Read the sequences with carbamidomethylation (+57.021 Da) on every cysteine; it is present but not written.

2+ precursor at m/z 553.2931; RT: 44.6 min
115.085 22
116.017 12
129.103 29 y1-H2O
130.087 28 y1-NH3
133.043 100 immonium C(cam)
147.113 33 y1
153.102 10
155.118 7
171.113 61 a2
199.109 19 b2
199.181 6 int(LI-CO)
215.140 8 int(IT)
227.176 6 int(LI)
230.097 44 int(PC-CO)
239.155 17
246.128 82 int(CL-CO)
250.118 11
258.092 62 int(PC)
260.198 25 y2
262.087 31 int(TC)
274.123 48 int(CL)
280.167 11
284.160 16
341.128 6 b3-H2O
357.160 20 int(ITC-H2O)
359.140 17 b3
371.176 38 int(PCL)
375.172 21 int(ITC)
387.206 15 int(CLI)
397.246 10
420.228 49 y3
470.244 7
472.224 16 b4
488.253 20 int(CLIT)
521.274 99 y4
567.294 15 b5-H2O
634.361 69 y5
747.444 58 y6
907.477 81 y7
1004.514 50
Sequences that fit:
#1 TPCLITCIK, 99%
Elemental formula: C47H84N12O14S2; Backbone bonds with an ion: 7 of 8; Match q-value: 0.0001; Order not fixed by the main ion series: T1-P2

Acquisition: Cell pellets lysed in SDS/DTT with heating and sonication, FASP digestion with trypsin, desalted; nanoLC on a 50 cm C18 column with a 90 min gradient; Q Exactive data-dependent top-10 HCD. Sample conditions: organism: Treponema sp. T19; material: cell pellet. Proteins were cut into peptides with trypsin. Spectra were acquired on Q Exactive.